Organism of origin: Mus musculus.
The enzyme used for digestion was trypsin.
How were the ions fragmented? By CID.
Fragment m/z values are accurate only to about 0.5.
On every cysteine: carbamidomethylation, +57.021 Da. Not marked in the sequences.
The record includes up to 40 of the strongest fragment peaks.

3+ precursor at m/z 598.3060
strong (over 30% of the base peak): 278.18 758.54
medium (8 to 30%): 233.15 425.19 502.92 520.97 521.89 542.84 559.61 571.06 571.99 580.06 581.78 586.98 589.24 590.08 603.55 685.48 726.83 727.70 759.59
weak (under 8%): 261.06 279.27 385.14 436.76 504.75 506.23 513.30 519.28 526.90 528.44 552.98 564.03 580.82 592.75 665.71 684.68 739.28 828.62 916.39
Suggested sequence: YNFYSNLHDIM[Oxidation]LLK[Label:13C(6)], 0.80
Measured neutral mass: 1791.896 Da
Explained peaks:
261.06: b(2)-NH3
278.18: b(2)
425.19: b(3)
502.92: y(8)(2+)
506.23: y(12)(3+)
603.55: y(10)(2+)
758.54: y(12)(2+)